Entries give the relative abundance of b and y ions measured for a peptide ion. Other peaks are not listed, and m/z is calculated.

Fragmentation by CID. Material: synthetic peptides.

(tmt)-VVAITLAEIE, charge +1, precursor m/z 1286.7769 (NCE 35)
428.307	12	b2
499.344	26	b3
612.428	37	b4
713.476	37	b5
826.560	41	b6
897.597	73	b7
1026.640	100	b8
1139.724	75	b9

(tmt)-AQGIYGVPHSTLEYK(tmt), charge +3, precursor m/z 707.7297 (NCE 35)
301.207	2	b1
376.276	28	y1
429.266	4	b2
485.276	3	y6^2
486.287	9	b3
539.339	36	y2
553.806	13	y7^2
576.822	24	b9^2
599.371	18	b4
602.332	87	y8^2
620.338	19	b10^2
668.382	55	y3
670.862	24	b11^2
680.377	14	y10^2
727.404	13	b12^2
762.435	12	b5
781.466	49	y4
791.925	52	b13^2
818.451	4	y12^2
819.456	38	b6
846.962	15	y13^2
873.457	18	b14^2
882.513	26	y5
910.991	9	y14^2
918.525	100	b7
969.545	31	y6
1106.604	4	y7
1152.636	1	b9
1203.657	19	y8
1239.668	1	b10
1635.894	1	y12

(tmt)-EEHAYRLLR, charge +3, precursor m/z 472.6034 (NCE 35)
175.119	25	y1
279.198	1	y4^2
288.203	4	y2
313.161	71	b3^2
348.679	26	b4^2
359.213	27	b1
360.729	10	y5^2
396.248	10	y6^2
401.287	19	y3
430.211	7	b5^2
464.777	100	y7^2
488.255	87	b2
508.262	33	b6^2
529.299	40	y8^2
557.388	3	y4
564.804	22	b7^2
621.346	66	b8^2
625.314	16	b3
696.351	5	b4
720.452	2	y5
791.489	2	y6
859.415	1	b5

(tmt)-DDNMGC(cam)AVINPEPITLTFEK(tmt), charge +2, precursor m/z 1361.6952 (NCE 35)
460.224	16	b2
505.318	4	y2
574.267	6	b3
652.387	10	y3
705.307	7	b4
753.434	20	y4
762.329	8	b5
866.518	10	y5
901.019	1	y14^2
922.360	16	b6
967.566	22	y6
993.397	43	b7
1075.065	5	y17^2
1080.650	3	y7
1092.465	88	b8
1177.703	78	y8
1189.600	4	y19^2
1205.549	84	b9
1306.746	8	y9
1319.592	95	b10
1403.798	100	y10
1416.645	3	b11
1517.841	70	y11
1545.688	28	b12
1630.925	31	y12
1642.740	4	b13
1729.994	10	y13
1755.824	5	b14
1801.031	10	y14
1856.872	2	b15
1961.062	2	y15
1969.956	3	b16

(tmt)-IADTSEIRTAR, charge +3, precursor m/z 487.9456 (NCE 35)
175.119	8	y1
246.156	2	y2
252.156	1	y4^2
308.698	100	y5^2
343.254	6	b1
347.204	8	y3
373.219	2	y6^2
414.291	6	b2
416.735	2	y7^2
467.259	94	y8^2
503.305	2	y4
524.773	6	y9^2
529.318	79	b3
558.317	5	b8^2
560.291	6	y10^2
608.840	8	b9^2
616.389	5	y5
630.366	15	b4
644.359	18	b10^2
717.398	5	b5
846.441	26	b6

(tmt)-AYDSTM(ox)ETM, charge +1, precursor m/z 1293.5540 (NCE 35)
464.271	9	b2
579.298	100	b3
666.330	15	b4
767.377	27	b5
914.413	15	b6
993.354	4	y8
1043.455	50	b7
1144.503	48	b8

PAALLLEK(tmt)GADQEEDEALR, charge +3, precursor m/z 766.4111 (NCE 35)
240.134	6	b3
353.218	12	b4
359.240	4	y3
466.302	19	b5
488.283	10	y4
495.230	2	y8^2
533.347	56	b8^2
552.744	6	y9^2
561.858	21	b9^2
579.386	21	b6
588.262	6	y10^2
597.376	38	b10^2
603.310	15	y5
616.773	6	y11^2
654.890	31	b11^2
708.429	21	b7
718.919	12	b12^2
732.352	38	y6
783.440	8	b13^2
795.402	25	y12^2
859.923	71	y13^2
861.395	23	y7
905.475	17	b15^2
916.465	100	y14^2
969.997	35	b16^2
973.007	31	y15^2
989.453	19	y8
1005.515	6	b17^2
1029.549	25	y16^2
1062.057	10	b18^2
1065.068	27	y17^2
1065.687	21	b8
1100.587	15	y18^2
1104.480	38	y9
1175.517	12	y10
1193.745	2	b10
1232.539	40	y11
1308.772	2	b11

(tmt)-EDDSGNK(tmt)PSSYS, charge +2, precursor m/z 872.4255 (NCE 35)
359.213	7	b1
474.240	36	b2
540.230	7	y5
589.267	100	b3
602.814	41	b7^2
651.341	3	b8^2
676.299	5	b4
693.323	1	y11^2
694.857	13	b9^2
733.320	3	b5
738.373	20	b10^2
819.904	48	b11^2
847.363	7	b6
897.488	7	y6
1011.531	2	y7
1068.552	5	y8
1155.584	59	y9
1204.621	13	b7
1270.611	18	y10
1301.674	3	b8
1385.638	5	y11